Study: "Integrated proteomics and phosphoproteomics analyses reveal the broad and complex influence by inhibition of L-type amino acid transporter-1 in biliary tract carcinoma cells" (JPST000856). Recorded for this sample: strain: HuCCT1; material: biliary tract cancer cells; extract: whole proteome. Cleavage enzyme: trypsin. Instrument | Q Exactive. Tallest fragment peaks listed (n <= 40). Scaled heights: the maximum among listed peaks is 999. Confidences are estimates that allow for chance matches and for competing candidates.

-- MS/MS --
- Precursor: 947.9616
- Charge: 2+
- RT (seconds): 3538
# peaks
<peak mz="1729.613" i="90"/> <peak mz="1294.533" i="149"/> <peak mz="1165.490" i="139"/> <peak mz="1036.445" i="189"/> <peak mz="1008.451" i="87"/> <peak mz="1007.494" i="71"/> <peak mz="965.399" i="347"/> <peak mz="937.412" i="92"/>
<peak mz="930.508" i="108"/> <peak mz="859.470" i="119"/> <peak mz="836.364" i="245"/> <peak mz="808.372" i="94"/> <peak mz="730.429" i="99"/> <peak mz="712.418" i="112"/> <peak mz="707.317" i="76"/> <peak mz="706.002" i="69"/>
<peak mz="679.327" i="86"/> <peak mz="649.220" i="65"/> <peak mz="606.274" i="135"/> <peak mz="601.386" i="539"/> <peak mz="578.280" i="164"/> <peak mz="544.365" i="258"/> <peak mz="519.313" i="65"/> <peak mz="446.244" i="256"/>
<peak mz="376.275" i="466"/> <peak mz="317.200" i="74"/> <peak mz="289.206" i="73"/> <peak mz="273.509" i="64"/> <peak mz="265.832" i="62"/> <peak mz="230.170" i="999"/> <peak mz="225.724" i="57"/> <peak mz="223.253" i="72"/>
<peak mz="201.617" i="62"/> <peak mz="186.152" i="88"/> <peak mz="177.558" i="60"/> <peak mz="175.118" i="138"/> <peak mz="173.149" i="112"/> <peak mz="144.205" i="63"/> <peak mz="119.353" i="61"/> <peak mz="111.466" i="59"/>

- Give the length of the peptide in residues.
  Length: 13 residues.

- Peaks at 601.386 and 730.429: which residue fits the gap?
  gap=129.043; residue=glutamate (E); residue mass=129.043

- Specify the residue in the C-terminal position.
  Lysine (K)

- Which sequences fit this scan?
  - [+229.1629]-SEC[+57.0215]TEEAEEGPAK[+229.1629] (99%)

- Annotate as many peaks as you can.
  whole tag 230.170, a1 289.206, b1 317.200, y1 376.275, b2 446.244, y3 544.365, a3 578.280, y4 601.386, b3 606.274, a4 679.327, b4 707.317, y5-H2O 712.418, y5 730.429, a5 808.372, b5 836.364, y6 859.470, y7 930.508, a6 937.412, b6 965.399, a7 1008.451, b7 1036.445, b8 1165.490, b9 1294.533

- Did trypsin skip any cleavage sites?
  The peptide contains none.